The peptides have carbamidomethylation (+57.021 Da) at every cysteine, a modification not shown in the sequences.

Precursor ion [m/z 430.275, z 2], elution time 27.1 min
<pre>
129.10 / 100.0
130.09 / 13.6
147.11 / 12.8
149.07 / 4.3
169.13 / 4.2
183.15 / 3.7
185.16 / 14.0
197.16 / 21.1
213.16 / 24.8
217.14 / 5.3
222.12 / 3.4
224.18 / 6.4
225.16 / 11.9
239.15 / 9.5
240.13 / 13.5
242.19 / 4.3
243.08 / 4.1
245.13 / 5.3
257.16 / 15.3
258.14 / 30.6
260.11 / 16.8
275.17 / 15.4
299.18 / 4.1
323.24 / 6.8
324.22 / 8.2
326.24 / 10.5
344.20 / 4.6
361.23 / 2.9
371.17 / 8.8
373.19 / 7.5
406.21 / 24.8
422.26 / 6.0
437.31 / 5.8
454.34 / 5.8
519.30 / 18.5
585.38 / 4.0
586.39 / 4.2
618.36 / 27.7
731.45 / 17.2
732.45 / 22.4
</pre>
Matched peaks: 147.11 = y1 +K, 275.17 = y2 +Q, 406.21 = y3 +M, 519.30 = y4 +L, 618.36 = y5 +V, 731.45 = y6 +L, 242.19 = b2 +KL, 454.34 = b4 +VL, 585.38 = b5 +M, 129.10 = y1-H2O, 130.09 = y1-NH3, 257.16 = y2-H2O, 258.14 = y2-NH3, 224.18 = b2-H2O, 225.16 = b2-NH3, 323.24 = b3-H2O, 324.22 = b3-NH3, 437.31 = b4-NH3, 185.16 = int. LV-CO, 213.16 = int. LV, 217.14 = int. LM-CO, 245.13 = int. LM, 260.11 = int. MQ, 326.24 = int. LVL, 344.20 = int. VLM, 373.19 = int. LMQ
Best match: KLVLMQK
Confidence: 99%
Formula: C39H74N10O9S
Cleavages seen: 6 of 6
Source protein: Scavenger receptor class A member 3 (SCARA3, Q6AZY7)
Stretches of unproven order: none

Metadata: The sample under study is from Homo sapiens. The sample was digested using trypsin. Fragmentation method: HCD.